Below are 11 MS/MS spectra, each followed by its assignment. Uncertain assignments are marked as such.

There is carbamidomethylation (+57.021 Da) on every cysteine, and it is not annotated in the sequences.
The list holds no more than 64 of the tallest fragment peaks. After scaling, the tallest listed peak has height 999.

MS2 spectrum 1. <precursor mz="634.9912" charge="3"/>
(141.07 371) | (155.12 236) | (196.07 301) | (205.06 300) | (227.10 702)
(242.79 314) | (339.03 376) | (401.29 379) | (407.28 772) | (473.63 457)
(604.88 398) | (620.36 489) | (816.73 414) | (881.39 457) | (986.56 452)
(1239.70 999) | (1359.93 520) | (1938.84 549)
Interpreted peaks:
401.29 → y3+
1239.70 → y10+
620.36 → y10++
205.06 → b2+
141.07 → b2-CH4SO+
Interpretation: GM(+15.99)GDSTVPEQQKVELLR [toss-up]
Precursor neutral mass: 1901.952 Da

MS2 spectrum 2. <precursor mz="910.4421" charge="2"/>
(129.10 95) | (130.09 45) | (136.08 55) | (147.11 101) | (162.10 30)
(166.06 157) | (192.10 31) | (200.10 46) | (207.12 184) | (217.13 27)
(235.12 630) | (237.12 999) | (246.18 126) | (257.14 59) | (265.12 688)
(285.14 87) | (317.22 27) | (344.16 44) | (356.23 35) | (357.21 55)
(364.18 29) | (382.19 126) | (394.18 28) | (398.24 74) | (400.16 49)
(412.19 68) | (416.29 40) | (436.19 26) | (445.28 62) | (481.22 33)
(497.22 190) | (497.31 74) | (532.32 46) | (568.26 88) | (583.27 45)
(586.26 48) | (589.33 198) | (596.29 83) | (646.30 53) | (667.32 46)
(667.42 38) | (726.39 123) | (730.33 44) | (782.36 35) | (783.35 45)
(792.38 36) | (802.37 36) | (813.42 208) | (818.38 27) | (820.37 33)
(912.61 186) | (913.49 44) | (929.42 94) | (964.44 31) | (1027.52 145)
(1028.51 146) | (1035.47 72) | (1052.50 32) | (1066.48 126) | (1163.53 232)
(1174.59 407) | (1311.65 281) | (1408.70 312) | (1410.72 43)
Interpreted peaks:
147.11 → y1+
246.18 → y2+
445.28 → y4+
532.32 → y5+
589.33 → y6+
726.39 → y7+
813.42 → y8+
1027.52 → y10+
1174.59 → y11+
1311.65 → y12+
1408.70 → y13+
265.12 → b2+
412.19 → b3+
646.30 → b5+
129.10 → y1-H2O+
130.09 → y1-NH3+
356.23 → y3-H2O+
357.21 → y3-NH3+
394.18 → b3-H2O+
237.12 → a2+
200.10 → AQ internal
207.12 → PH-CO internal
235.12 → PH internal
257.14 → HF-CO internal
285.14 → HF internal
344.16 → GSAQ internal
382.19 → FPH internal
400.16 → HFD internal
497.22 → PHFD internal
596.29 → PHFDV internal
136.08 → immonium Y
Interpretation: TYFPHFDVSHGSAQVK [near certain]
Modifications: none
Monoisotopic mass: 1818.8689 Da
Bond coverage: 12 of 15
Precursor neutral mass: 1818.870 Da

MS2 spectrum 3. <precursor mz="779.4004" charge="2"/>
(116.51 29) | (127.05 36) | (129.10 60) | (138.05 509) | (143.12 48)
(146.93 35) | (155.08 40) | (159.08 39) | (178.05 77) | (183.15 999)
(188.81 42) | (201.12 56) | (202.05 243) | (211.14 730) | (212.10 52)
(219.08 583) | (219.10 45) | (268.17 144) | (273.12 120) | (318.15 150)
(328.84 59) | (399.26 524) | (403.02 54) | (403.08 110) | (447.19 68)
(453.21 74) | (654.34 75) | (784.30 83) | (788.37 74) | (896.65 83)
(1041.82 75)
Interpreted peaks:
399.26 → y4+
219.08 → b2+
318.15 → b3+
447.19 → b4+
788.37 → b8+
654.34 → y7-NH3+
155.08 → b2-CH4SO+
268.17 → PLG internal
273.12 → TGN internal
Interpretation: AM(+15.99)VENGGLVTGNPLGI [very likely]
Modifications: oxidation on M2
Monoisotopic mass: 1556.7868 Da
Bond coverage: 5 of 15
Protein match: Very long-chain specific acyl-CoA dehydrogenase, mitochondrial (Acadvl, P50544)
Precursor neutral mass: 1556.786 Da

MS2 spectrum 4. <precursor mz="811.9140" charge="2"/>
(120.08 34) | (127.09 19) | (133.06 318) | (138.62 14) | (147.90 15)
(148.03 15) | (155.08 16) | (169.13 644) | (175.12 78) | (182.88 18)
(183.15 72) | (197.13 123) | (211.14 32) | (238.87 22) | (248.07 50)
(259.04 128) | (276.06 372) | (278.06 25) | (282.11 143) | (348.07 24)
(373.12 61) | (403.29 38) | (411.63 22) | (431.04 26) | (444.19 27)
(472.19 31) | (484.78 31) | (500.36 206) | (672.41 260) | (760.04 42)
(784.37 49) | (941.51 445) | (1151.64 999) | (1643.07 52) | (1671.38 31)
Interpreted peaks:
175.12 → y1+
500.36 → y4+
672.41 → y6+
941.51 → y9+
1151.64 → y11+
276.06 → b2+
373.12 → b3+
472.19 → b4+
248.07 → a2+
444.19 → a4+
127.09 → PG-CO internal
155.08 → PG internal
169.13 → PV-CO internal
183.15 → PL-CO internal
197.13 → PV internal
211.14 → PL internal
Interpretation: DCPVPLPGDGDLLVR [near certain]
Modifications: only the fixed ones
Monoisotopic mass: 1621.8134 Da
Bond coverage: 7 of 14
Protein match: Prostaglandin reductase-3 (Ptgr3, Q8BGC4)
Precursor neutral mass: 1621.813 Da

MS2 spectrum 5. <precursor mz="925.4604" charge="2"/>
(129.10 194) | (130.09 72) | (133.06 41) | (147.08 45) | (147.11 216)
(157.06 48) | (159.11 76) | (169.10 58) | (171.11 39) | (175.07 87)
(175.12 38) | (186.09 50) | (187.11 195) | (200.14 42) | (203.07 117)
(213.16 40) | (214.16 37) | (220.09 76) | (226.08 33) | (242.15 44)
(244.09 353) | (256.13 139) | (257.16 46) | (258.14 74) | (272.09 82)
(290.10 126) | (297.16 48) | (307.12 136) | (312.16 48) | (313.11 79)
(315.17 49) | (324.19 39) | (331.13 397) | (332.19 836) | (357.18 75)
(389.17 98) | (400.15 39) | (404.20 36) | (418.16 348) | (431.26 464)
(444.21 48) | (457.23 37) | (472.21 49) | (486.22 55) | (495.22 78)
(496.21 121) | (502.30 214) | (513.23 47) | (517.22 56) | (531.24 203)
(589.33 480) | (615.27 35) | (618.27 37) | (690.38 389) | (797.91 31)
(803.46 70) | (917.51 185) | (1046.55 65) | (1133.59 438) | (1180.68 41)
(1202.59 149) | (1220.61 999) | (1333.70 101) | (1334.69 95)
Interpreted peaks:
147.11 → y1+
332.19 → y3+
431.26 → y4+
502.30 → y5+
589.33 → y6+
690.38 → y7+
803.46 → y8+
917.51 → y9+
1046.55 → y10+
1133.59 → y11+
1220.61 → y12+
1333.70 → y13+
187.11 → b2+
389.17 → b4+
517.22 → b5+
129.10 → y1-H2O+
130.09 → y1-NH3+
257.16 → y2-H2O+
258.14 → y2-NH3+
315.17 → y3-NH3+
1202.59 → y12-H2O+
169.10 → b2-H2O+
256.13 → b3-H2O+
159.11 → a2+
147.08 → SS-CO internal
157.06 → SS-H2O internal
171.11 → AV internal
175.07 → SS internal
186.09 → GQ internal
203.07 → SD internal
214.16 → QL-CO internal
242.15 → QL internal
244.09 → DQ internal
272.09 → SSD-H2O internal
290.10 → SSD internal
313.11 → SDQ-H2O internal
331.13 → SDQ internal
357.18 → DQL internal
418.16 → SSDQ internal
444.21 → SDQL internal
Interpretation: VSSDQLSSENLTSAVGQK [near certain]
Modifications: none
Monoisotopic mass: 1848.9065 Da
Bond coverage: 14 of 17
Protein match: von Willebrand factor A domain-containing protein 8 (Vwa8, Q8CC88)
Precursor neutral mass: 1848.906 Da

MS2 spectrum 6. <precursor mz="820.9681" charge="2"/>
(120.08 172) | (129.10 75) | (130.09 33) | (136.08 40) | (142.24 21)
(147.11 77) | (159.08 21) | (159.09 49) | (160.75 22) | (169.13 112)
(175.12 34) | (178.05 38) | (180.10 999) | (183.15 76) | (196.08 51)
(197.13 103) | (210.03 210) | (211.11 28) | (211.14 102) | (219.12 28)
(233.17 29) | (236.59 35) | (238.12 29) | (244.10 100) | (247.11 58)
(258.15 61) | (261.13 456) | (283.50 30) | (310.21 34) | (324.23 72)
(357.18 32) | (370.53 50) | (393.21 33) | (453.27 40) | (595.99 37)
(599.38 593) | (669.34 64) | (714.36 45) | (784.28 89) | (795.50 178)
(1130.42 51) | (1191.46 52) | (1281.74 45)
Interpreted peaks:
147.11 → y1+
599.38 → y5+
795.50 → y7+
1281.74 → y13+
261.13 → b2+
129.10 → y1-H2O+
130.09 → y1-NH3+
258.15 → y2-H2O+
197.13 → b2-CH4SO+
310.21 → LPV internal
324.23 → PLL internal
453.27 → PLLE internal
Interpretation: LM(+15.99)VSGSAALPVPLLEK [very likely]
Modifications: oxidation on M2
Monoisotopic mass: 1639.9219 Da
Bond coverage: 5 of 15
Protein match: Malonate--CoA ligase ACSF3, mitochondrial (Acsf3, Q3URE1)
Precursor neutral mass: 1639.922 Da

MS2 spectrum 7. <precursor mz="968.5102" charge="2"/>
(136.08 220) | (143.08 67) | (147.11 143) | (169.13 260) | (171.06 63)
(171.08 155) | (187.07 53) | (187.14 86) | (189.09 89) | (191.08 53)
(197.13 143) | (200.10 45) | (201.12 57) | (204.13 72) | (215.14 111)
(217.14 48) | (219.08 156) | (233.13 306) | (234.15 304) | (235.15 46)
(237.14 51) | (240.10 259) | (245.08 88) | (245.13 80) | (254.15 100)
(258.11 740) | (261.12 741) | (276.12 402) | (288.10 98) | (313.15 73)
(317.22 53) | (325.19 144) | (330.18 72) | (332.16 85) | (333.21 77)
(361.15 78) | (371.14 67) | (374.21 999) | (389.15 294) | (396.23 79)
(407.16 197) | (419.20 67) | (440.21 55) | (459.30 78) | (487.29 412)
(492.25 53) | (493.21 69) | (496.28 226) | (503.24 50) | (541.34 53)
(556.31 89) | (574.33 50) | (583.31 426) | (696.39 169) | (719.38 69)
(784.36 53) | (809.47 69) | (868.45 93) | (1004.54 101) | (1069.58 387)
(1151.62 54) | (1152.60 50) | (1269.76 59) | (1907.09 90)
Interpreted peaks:
147.11 → y1+
234.15 → y2+
333.21 → y3+
496.28 → y4+
583.31 → y5+
696.39 → y6+
809.47 → y7+
1069.58 → y9+
189.09 → b2+
276.12 → b3+
407.16 → b4+
171.08 → b2-H2O+
258.11 → b3-H2O+
389.15 → b4-H2O+
332.16 → SMI internal
374.21 → IPY internal
419.20 → SSMI internal
487.29 → IPYI internal
136.08 → immonium Y
Interpretation: TSSMIFSIPYIISYVSK [near certain]
Modifications: none
Monoisotopic mass: 1935.0063 Da
Bond coverage: 11 of 16
Protein match: Oxaloacetate tautomerase FAHD1, mitochondrial (Fahd1, Q8R0F8)
Precursor neutral mass: 1935.006 Da

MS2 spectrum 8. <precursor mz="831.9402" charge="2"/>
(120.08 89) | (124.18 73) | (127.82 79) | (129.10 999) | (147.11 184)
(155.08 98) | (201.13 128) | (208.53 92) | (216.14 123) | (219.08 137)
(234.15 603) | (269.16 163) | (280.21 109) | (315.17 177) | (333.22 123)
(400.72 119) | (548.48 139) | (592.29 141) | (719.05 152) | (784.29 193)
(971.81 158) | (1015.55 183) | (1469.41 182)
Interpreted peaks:
147.11 → y1+
234.15 → y2+
333.22 → y3+
592.29 → y6+
315.17 → b3+
129.10 → y1-H2O+
216.14 → y2-H2O+
1015.55 → y11-CH4SO+
Interpretation: KADIGVAM(+15.99)GIVGSDVSK [likely]; KADIGIAMGITGSDVSK [long shot]
Precursor neutral mass: 1661.866 Da

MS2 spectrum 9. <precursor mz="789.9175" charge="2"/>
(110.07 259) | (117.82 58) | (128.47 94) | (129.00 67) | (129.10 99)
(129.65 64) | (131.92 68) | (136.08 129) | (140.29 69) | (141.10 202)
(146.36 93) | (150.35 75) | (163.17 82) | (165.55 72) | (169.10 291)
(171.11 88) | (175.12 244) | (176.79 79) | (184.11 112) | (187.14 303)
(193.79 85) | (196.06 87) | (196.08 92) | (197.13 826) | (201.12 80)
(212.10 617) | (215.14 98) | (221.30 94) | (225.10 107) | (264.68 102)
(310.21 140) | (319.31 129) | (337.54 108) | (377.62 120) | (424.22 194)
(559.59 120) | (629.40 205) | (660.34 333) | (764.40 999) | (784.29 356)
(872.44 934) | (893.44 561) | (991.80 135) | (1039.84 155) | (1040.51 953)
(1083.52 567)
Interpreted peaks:
424.22 → y4+
660.34 → y6+
872.44 → y8+
1083.52 → y10+
215.14 → b2+
129.10 → y1-H2O+
197.13 → b2-H2O+
310.21 → b3-H2O+
187.14 → a2+
110.07 → immonium H
136.08 → immonium Y
Interpretation: ITLPAPNPDHVGGYK [very likely]
Modifications: none
Monoisotopic mass: 1577.8202 Da
Bond coverage: 5 of 14
Protein match: Electrogenic aspartate/glutamate antiporter SLC25A13, mitochondrial (Slc25a13, Q9QXX4)
Precursor neutral mass: 1577.820 Da

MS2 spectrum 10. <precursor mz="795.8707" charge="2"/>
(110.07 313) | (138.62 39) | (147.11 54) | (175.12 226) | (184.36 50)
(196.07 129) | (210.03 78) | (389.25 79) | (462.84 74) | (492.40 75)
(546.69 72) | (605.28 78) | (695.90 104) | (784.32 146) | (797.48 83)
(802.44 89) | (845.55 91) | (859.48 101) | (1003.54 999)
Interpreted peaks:
175.12 → y1+
389.25 → y3+
859.48 → y7+
1003.54 → y9+
110.07 → immonium H
Interpretation: M(+15.99)TDSHGSYAHVTIR [very likely]
Modifications: oxidation on M1
Monoisotopic mass: 1589.7256 Da
Bond coverage: 4 of 13
Protein match: von Willebrand factor A domain-containing protein 8 (Vwa8, Q8CC88)
Precursor neutral mass: 1589.727 Da

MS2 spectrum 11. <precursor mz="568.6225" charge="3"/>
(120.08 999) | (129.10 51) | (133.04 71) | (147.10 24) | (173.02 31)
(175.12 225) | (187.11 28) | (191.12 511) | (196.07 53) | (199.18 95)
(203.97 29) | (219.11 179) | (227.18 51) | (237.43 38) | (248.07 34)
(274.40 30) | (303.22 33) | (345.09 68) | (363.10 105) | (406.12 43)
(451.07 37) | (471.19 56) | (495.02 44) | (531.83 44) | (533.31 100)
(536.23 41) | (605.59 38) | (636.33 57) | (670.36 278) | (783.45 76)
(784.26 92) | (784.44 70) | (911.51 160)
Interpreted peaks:
175.12 → y1+
303.22 → y2+
533.31 → y4+
670.36 → y5+
783.45 → y6+
911.51 → y7+
636.33 → y10++
219.11 → b2+
191.12 → a2+
248.07 → SC internal
345.09 → DSC-H2O internal
363.10 → DSC internal
120.08 → immonium F
133.04 → immonium C(cam)
Interpretation: AFVDSCLQLHETKR [near certain]
Modifications: only the fixed ones
Monoisotopic mass: 1702.8461 Da
Bond coverage: 8 of 13
Protein match: Long-chain specific acyl-CoA dehydrogenase, mitochondrial (Acadl, P51174)
Precursor neutral mass: 1702.846 Da

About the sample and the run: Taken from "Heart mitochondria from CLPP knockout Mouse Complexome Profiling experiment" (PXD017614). Organism(s): Mus musculus. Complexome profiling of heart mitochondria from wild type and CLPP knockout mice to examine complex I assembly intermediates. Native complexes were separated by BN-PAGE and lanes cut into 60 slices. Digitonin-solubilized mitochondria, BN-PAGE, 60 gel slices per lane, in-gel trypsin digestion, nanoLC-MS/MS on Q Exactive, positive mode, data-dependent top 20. Proteins were cut into peptides with trypsin. Instrument: Q Exactive. These are deconvoluted peaks, so an ion of higher charge, the precursor included, can appear at its 1+ m/z.